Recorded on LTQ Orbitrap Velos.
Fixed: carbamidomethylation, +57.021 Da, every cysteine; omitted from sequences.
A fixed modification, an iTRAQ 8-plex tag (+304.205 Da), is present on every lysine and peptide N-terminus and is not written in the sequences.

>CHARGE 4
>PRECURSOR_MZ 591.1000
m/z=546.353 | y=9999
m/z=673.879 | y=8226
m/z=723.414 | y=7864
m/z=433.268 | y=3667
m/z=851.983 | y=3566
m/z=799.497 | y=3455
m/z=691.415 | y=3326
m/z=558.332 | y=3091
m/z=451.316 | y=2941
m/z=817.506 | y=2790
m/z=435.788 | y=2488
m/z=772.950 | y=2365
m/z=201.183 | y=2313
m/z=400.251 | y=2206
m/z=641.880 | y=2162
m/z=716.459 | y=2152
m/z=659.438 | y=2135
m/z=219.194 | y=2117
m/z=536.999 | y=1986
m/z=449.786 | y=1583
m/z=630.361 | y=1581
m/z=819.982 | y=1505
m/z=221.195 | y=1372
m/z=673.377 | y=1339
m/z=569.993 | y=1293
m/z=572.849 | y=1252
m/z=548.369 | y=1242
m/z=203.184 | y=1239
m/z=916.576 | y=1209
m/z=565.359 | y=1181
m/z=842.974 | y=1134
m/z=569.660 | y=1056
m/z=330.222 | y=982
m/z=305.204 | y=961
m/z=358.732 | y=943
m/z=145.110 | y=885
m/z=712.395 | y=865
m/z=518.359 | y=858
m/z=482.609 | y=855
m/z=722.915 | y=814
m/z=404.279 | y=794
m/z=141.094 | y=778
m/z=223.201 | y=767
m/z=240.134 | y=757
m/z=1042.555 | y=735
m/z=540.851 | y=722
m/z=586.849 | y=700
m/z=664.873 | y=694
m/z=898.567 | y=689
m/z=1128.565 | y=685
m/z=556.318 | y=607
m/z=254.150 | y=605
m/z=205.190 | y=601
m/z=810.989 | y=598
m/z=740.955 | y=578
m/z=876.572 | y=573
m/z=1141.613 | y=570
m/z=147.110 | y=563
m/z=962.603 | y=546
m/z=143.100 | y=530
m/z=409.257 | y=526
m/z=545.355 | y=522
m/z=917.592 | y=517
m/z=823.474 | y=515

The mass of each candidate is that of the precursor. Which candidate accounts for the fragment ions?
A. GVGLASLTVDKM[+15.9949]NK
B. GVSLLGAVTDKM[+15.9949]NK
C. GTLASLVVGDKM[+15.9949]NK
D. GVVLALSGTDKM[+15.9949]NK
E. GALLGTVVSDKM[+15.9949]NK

Which one? E, GALLGTVVSDKM[+15.9949]NK. Matched b and y ion counts: 5 for A, 5 for B, 5 for C, 5 for D and 17 for E.

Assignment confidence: 99%
Interpreted peaks: b2 433.268 | y1 451.316 | y7^3+ 482.609 | a3 518.359 | y4-CH4SO^2+ 540.851 | b3 546.353 | y2 565.359 | y4^2+ 572.849 | precursor-NH3^4+ 586.849 | y5^2+ 630.361 | y6-CH4SO^2+ 641.880 | b4 659.438 | y6-H2O^2+ 664.873 | y6^2+ 673.879 | y7-CH4SO^2+ 691.415 | y3 712.395 | b5 716.459 | y7^2+ 723.414 | y8-CH4SO^2+ 740.955 | y8^2+ 772.950 | b6-H2O 799.497 | b6 817.506 | y10-CH4SO^2+ 819.982 | y9^2+ 823.474 | y10-H2O^2+ 842.974 | y10^2+ 851.983 | b7-H2O 898.567 | b7 916.576 | b7 iso1 917.592